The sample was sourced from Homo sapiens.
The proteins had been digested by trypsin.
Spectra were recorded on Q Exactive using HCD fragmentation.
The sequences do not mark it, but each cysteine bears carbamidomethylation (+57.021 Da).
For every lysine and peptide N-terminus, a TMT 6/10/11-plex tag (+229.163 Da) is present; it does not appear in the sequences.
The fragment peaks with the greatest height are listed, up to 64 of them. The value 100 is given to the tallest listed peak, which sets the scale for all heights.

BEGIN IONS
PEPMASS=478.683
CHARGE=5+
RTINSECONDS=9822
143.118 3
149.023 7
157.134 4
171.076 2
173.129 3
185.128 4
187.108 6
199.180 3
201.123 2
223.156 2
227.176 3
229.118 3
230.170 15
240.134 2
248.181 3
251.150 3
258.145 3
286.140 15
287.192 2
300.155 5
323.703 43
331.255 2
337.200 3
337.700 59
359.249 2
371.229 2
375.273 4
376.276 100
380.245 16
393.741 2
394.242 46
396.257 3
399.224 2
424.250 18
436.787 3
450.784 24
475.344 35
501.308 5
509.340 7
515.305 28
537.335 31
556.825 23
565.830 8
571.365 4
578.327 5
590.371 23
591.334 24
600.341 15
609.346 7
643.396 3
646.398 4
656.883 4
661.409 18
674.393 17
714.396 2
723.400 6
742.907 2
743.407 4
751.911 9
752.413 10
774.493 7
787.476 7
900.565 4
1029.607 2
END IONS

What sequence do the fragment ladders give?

Neutral precursor mass: 2388.379 Da, from m/z 478.683 at charge 5+.

y series, C-terminal end first, starting from the mass of water plus a proton (19.018):
y1 376.276: +357.258 = K(+229.16)
y2 475.344: +99.068 = V
y3 590.371: +115.027 = D
y4 661.409: +71.038 = A
y5 774.493: +113.084 = L/I
Difference between MH+ and the last y ion: 1614.89 = a gap, left open

b ions: N-terminus first, starting mass one proton (1.007):
b1 287.192: +286.185 = G with the terminal +229.16
b2 424.250: +137.058 = H
b3 537.335: +113.085 = L/I
b4 674.393: +137.058 = H
b5 787.476: +113.083 = L/I
b6 900.565: +113.089 = L/I
b7 1029.607: +129.042 = E

Joining the ladders at b 1029.607 and y 774.493: 586.29 = a gap, left open

Sequence with mass gaps: GHLHLLE<586.29>LADVK. Mass does not tell L from I, so L stands for either.

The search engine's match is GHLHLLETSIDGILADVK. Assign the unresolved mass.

586.29: TSIDGI, 586.296 by calculation
Total: 2388.378 Da calculated, 2388.379 Da from the precursor.

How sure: confident
Assigned peaks: y1 = 376.276, y2 = 475.344, y3 = 590.371, y4 = 661.409, y5 = 774.493, b1 = 287.192, b2 = 424.250, b3 = 537.335, b4 = 674.393, b4(2+) = 337.700, b5 = 787.476, b5(2+) = 394.242, b6 = 900.565, b6(2+) = 450.784, b7 = 1029.607, b7(2+) = 515.305, b8(2+) = 565.830, b9(2+) = 609.346, b11(2+) = 723.400, b12(2+) = 751.911, y1-NH3 = 359.249, y4-H2O = 643.396, b8-H2O(2+) = 556.825, b9-H2O(2+) = 600.341, b10-H2O(2+) = 656.883, b11-H2O(2+) = 714.396, b12-H2O(2+) = 742.907, a2 = 396.257, a3 = 509.340, a4 = 646.398, internal LA-CO = 157.134, internal SI-CO = 173.129, internal LA = 185.128, internal LL-CO = 199.180, internal SI = 201.123, internal HL-CO = 223.156, internal LL = 227.176, internal ID = 229.118, internal HL = 251.150, internal IDG = 286.140, internal LAD = 300.155, internal IDGI = 399.224, whole tag = 230.170, b12-H2O(2+) M+1 = 743.407, b12(2+) M+1 = 752.413